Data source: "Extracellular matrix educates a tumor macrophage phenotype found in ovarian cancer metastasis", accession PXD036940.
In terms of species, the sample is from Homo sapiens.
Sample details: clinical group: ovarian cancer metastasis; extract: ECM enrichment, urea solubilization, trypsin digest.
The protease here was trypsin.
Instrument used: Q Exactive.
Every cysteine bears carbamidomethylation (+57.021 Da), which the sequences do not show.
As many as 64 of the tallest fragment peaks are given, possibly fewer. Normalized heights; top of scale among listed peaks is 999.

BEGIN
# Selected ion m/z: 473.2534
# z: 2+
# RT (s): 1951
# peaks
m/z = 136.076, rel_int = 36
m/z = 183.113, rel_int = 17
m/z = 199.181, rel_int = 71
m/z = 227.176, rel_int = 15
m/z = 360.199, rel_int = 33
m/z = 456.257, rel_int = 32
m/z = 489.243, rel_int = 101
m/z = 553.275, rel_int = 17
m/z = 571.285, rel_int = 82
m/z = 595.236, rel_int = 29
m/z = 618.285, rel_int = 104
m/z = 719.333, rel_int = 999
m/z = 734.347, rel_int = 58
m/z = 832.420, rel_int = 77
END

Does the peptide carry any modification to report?
No.

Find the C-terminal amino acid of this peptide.
Residue: arginine (R).

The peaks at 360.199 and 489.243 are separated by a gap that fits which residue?
The peaks are 129.044 apart, matching glutamate (E) with residue mass 129.043.

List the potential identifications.
1) LITEEANR (99%)

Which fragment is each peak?
199.181: a2; 227.176: b2; 360.199: y3; 489.243: y4; 618.285: y5; 719.333: y6; 832.420: y7

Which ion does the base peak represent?
m/z 719.333 is y6: the last 6 residues (TEEANR), charge 1+.

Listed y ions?
y3, y4, y5, y6 and y7.

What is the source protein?
Laminin subunit alpha-4 (LAMA4, Q16363), residues 736 to 743.

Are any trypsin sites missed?
There are none.